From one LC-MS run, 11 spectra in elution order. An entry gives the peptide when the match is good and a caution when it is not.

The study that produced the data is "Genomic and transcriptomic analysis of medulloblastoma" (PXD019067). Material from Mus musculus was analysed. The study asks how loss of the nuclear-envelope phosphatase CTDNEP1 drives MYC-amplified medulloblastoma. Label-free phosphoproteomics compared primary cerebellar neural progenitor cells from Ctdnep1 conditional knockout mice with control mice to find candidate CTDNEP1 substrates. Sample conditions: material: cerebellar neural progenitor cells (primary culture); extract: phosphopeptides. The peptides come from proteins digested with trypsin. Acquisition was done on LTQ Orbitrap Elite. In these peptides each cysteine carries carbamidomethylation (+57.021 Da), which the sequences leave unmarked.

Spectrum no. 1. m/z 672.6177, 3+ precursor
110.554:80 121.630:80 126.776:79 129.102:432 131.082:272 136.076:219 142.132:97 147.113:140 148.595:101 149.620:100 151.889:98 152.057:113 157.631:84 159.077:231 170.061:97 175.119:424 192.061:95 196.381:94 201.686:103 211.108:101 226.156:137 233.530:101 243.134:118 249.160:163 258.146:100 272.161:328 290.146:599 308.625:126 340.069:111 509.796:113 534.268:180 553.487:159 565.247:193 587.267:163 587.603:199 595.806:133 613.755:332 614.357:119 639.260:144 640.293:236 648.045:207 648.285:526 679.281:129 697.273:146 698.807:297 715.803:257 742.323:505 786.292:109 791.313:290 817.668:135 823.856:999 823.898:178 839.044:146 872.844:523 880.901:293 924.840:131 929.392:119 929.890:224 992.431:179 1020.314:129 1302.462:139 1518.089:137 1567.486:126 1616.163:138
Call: SAIYSTPS[+79.9663]HKDQSEDDR
ID confidence: almost certain
PTMs: phosphorylation on S8
Elemental formula: C79H123N24O36P
Error: +2.1 ppm
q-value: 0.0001
Measured neutral mass: 2014.831 Da
Annotated peaks: a2 = 131.082 | imm. Y = 136.076 | b2 = 159.077 | y1 = 175.119 | b3 = 272.161 | y2 = 290.146 | y9^2 = 565.247 | y11-98^2 = 648.285 | y11^2 = 697.273 | y12-98^2 = 698.807 | y13-98^2 = 742.323 | y13^2 = 791.313 | y14-98^2 = 823.856 | y14^2 = 872.844 | y15^2 = 929.392 | y15^2 13C = 929.890 | y8 = 992.431

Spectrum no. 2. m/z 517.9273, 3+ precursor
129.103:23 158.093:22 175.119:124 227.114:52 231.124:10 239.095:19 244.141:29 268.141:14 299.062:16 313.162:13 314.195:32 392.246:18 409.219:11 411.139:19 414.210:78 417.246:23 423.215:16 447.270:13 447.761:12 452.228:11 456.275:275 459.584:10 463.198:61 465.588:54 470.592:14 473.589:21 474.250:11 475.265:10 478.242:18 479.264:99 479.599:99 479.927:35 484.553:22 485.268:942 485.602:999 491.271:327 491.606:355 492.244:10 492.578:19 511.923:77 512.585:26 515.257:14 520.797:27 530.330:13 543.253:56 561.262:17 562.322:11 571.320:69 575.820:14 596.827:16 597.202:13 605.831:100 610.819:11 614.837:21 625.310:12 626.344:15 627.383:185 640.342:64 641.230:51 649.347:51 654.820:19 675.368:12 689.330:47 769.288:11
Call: SRS[+79.9663]TEQRPLLER
ID confidence: almost certain
PTMs: phosphorylation on S3
Elemental formula: C60H107N22O24P
Error: +2.2 ppm
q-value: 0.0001
Measured neutral mass: 1550.760 Da
Annotated peaks: y1-17 = 158.093 | y1 = 175.119 | b2-17 = 227.114 | b2 = 244.141 | b3-98 = 313.162 | y5^2 = 314.195 | y6^2 = 392.246 | b3 = 411.139 | b4-98 = 414.210 | y3 = 417.246 | y7-18^2 = 447.270 | y7-17^2 = 447.761 | y7^2 = 456.275 | b7^2 = 463.198 | prec-98^3 = 485.268 | prec-98^3 13C = 485.602 | prec-18^3 = 511.923 | internal TEQR = 515.257 | y8^2 = 520.797 | y4 = 530.330 | b5-98 = 543.253 | y9^2 = 571.320 | b10-98^2 = 575.820 | y10-98^2 = 605.831 | y5 = 627.383 | b11-98^2 = 640.342 | b5 = 641.230 | y10^2 = 654.820 | b11^2 = 689.330 | b6 = 769.288

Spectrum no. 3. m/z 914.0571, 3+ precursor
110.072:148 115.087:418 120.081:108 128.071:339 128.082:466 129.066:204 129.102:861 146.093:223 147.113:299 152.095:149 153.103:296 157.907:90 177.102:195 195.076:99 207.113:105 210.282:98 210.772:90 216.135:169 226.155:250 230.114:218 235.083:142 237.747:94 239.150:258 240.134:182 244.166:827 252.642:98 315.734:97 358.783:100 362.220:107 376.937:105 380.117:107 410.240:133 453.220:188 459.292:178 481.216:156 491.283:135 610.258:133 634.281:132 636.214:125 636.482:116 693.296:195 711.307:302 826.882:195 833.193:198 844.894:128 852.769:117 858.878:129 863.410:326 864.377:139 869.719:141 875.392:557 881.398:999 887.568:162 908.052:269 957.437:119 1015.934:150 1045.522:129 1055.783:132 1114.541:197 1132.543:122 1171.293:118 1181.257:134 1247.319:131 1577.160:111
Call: TQNHETPGKENCNSS[+79.9663]IEENSGTVK
ID confidence: more likely than not
Lower-ranked matches: TQNHETPGKENCNS[+79.9663]SIEENSGTVK (less likely)
Measured neutral mass: 2739.149 Da
Annotated peaks, taking the likeliest candidate: imm. H = 110.072 | y1-18 = 129.102 | y1 = 147.113 | b2 = 230.114 | a4 = 453.220 | b4 = 481.216 | y5 = 491.283 | b5 = 610.258 | b6-18 = 693.296 | b6 = 711.307 | y8 = 863.410 | prec-98^3 = 881.398 | prec-18^3 = 908.052 | y10-98 = 1045.522 | y11-98 = 1132.543

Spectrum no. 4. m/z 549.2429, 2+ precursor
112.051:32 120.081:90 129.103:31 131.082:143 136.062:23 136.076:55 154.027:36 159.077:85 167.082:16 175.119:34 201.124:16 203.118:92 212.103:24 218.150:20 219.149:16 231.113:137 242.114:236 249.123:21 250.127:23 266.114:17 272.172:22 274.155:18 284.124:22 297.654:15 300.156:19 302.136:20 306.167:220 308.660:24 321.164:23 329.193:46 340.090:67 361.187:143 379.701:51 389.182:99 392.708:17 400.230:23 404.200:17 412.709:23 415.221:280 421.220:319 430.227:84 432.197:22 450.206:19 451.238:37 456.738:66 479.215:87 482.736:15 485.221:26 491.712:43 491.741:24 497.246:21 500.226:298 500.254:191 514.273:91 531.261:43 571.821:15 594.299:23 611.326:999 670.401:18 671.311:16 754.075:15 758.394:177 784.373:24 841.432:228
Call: SAT[+79.9663]FPNAGPR
ID confidence: almost certain
PTMs: phosphorylation on T3
Elemental formula: C44H69N14O17P
Error: +0.9 ppm
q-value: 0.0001
Measured neutral mass: 1096.471 Da
Annotated peaks: imm. F = 120.081 | a2 = 131.082 | b2 = 159.077 | y1 = 175.119 | internal PN = 212.103 | b3-98 = 242.114 | y2 = 272.172 | y6-17^2 = 297.654 | y6^2 = 306.167 | y3 = 329.193 | b3 = 340.090 | y7^2 = 379.701 | b4-98 = 389.182 | y4 = 400.230 | y8-98^2 = 421.220 | y9-98^2 = 456.738 | y5-17 = 497.246 | prec-98^2 = 500.254 | y5 = 514.273 | y6-17 = 594.299 | y6 = 611.326 | b7-98 = 671.311 | y7 = 758.394 | y8-98 = 841.432

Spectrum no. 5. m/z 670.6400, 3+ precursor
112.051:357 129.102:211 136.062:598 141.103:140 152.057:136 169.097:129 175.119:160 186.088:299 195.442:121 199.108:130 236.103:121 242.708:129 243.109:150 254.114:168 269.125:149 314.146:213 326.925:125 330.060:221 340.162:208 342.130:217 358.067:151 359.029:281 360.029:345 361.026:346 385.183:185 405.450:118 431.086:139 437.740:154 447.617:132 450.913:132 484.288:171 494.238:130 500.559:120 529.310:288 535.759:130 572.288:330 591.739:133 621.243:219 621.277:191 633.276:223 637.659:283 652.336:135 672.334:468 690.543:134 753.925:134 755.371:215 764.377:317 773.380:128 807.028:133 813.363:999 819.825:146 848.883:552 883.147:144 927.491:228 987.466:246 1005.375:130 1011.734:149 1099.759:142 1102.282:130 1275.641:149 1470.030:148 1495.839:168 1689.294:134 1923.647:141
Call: AGGQAPSS[+79.9663]PSYENSLHSLK
ID confidence: more likely than not
Lower-ranked matches: AGGQAPSSPS[+79.9663]YENSLHSLK (less likely)
Measured neutral mass: 2008.898 Da
Annotated peaks, taking the likeliest candidate: y1-18 = 129.102 | b3 = 186.088 | internal GGQ = 243.109 | b4 = 314.146 | b5 = 385.183 | y4 = 484.288 | y12-98^2 = 672.334 | y14-98^2 = 764.377 | y14^2 = 813.363 | y15^2 = 848.883 | y8 = 927.491

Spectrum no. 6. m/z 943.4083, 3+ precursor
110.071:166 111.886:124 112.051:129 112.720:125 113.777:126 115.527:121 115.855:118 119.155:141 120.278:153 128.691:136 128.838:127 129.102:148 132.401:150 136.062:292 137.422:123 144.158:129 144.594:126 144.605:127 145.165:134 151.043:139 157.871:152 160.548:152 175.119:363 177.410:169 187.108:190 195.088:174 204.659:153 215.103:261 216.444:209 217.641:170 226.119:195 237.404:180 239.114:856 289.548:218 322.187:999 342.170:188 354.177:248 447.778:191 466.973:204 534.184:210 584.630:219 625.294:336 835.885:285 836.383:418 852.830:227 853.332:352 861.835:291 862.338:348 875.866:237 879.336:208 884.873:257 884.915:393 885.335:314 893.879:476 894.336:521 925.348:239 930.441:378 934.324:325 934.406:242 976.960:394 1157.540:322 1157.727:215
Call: VDSSTNSSPSPQQSESLS[+79.9663]PAHTSDFR
ID confidence: more likely than not
Lower-ranked matches: VDSSTNSSPSPQQSES[+79.9663]LSPAHTSDFR (less likely); VDSSTNSSPSPQQS[+79.9663]ESLSPAHTSDFR (less likely)
Measured neutral mass: 2827.203 Da
Annotated peaks, taking the likeliest candidate: imm. H = 110.071 | y1 = 175.119 | a2 = 187.108 | b2 = 215.103 | y2 = 322.187 | internal PQQ = 354.177 | y5 = 625.294 | y15-98^2 = 836.383 | y16-98^2 = 884.915 | y8 = 930.441 | y18-98^2 = 976.960

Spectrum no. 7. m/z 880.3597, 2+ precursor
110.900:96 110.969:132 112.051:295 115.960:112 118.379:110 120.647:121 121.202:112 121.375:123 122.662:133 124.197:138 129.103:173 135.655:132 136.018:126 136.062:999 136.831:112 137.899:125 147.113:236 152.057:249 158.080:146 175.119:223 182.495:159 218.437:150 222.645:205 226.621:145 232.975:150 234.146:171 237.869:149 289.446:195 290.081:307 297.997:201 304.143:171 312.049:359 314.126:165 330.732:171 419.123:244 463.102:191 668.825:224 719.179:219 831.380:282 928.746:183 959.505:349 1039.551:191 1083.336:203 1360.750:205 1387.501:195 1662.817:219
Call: CEENTS[+79.9663]PTLDAVESK
ID confidence: more likely than not
Lower-ranked matches: CEENT[+79.9663]SPTLDAVESK (less likely)
Measured neutral mass: 1758.705 Da
Annotated peaks, taking the likeliest candidate: y1-18 = 129.103 | y1 = 147.113 | y2 = 234.146 | b2 = 290.081 | b3 = 419.123 | prec-98^2 = 831.380 | y9 = 959.505

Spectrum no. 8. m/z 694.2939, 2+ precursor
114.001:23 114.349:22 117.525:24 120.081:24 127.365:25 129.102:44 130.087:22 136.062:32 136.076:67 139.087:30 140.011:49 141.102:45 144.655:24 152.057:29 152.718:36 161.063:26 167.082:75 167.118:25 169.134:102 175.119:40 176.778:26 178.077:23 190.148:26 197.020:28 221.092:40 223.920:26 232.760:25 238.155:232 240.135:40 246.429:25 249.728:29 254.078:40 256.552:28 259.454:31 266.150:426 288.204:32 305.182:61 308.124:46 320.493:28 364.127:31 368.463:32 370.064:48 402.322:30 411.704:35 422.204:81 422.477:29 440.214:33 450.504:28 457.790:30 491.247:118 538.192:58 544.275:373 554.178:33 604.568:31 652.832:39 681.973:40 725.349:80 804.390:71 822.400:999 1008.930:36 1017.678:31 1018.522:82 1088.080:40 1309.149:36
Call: DSS[+79.9663]PVPSFGEGTK
ID confidence: highly likely
PTMs: phosphorylation on S3
Elemental formula: C56H87N14O25P
Error: +2.0 ppm
Measured neutral mass: 1386.573 Da
Annotated peaks: imm. F = 120.081 | y1-18 = 129.102 | y1-17 = 130.087 | y3 = 305.182 | internal S[+79.9663]PV = 364.127 | b3 = 370.064 | y8^2 = 411.704 | y5 = 491.247 | y11-98^2 = 544.275 | y7 = 725.349 | y8-18 = 804.390 | y8 = 822.400 | y10 = 1018.522

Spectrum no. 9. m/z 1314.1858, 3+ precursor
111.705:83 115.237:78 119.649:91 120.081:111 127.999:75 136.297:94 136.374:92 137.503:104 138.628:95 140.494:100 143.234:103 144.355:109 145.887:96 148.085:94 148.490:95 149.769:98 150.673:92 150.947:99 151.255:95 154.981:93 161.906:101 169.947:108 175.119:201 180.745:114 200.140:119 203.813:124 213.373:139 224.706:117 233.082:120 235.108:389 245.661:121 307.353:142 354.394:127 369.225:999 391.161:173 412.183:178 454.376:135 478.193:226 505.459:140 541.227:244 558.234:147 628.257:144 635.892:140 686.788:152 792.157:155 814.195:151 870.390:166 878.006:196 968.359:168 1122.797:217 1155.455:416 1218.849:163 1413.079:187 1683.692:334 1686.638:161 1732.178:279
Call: DFQSPGEQEPLSSEENYHSSCFSQSDSQCGS[+79.9663]PPR
ID confidence: about even
Lower-ranked matches: DFQSPGEQEPLSSEENYHSSCFSQSDS[+79.9663]QCGSPPR (less likely)
Measured neutral mass: 3939.536 Da
Annotated peaks, taking the likeliest candidate: imm. F = 120.081 | y1 = 175.119 | a2 = 235.108 | y3 = 369.225 | b3 = 391.161 | internal PGEQ = 412.183 | b4 = 478.193 | internal PGEQE = 541.227 | y8-98 = 870.390 | y8 = 968.359 | y25-98^2 = 1413.079 | y30^2 = 1732.178

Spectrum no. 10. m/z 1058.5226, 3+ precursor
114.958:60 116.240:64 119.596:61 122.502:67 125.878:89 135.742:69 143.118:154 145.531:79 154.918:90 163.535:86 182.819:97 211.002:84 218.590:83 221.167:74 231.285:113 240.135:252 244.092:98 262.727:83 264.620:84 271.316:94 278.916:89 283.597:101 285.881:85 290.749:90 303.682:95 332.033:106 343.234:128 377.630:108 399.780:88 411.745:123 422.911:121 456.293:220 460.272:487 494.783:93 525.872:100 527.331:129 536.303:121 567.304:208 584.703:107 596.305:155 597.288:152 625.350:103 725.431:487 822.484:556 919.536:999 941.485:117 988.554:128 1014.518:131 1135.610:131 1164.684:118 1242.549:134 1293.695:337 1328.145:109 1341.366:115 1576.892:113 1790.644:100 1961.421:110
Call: LSGINEIPRPFS[+79.9663]PPVTSNTS[+79.9663]PPPTAPLAR
ID confidence: about even
Lower-ranked matches: LSGINEIPRPFSPPVTS[+79.9663]NTS[+79.9663]PPPTAPLAR (less likely); LS[+79.9663]GINEIPRPFSPPVTSNTS[+79.9663]PPPTAPLAR (less likely); LSGINEIPRPFSPPVT[+79.9663]SNTS[+79.9663]PPPTAPLAR (less likely)
Measured neutral mass: 3172.546 Da
Annotated peaks, taking the likeliest candidate: b3-18 = 240.135 | internal NE = 244.092 | y8^2 = 411.745 | y4 = 456.293 | y9^2 = 460.272 | y10-98^2 = 494.783 | y5 = 527.331 | b6-18 = 596.305 | b6-17 = 597.288 | y7 = 725.431 | y8 = 822.484 | y9 = 919.536 | y10-98 = 988.554 | b12-98 = 1293.695

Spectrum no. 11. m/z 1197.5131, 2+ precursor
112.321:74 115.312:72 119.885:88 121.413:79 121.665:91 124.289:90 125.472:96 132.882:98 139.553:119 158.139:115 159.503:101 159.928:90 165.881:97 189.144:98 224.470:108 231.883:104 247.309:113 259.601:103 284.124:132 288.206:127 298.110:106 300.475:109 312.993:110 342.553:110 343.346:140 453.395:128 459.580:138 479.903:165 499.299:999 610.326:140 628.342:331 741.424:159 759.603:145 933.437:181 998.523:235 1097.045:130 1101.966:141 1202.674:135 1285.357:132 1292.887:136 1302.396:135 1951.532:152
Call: [+42.0106]-ATSEPAES[+79.9663]DAEWEQLEPVQR
ID confidence: highly likely
PTMs: acetylation on the N-terminus and phosphorylation on S8
Elemental formula: C98H149N26O42P
Error: +2.3 ppm
Measured neutral mass: 2393.012 Da
Annotated peaks: b3-18 = 284.124 | y4 = 499.299 | y5-18 = 610.326 | y5 = 628.342 | y6 = 741.424 | y16-98^2 = 933.437 | y8 = 998.523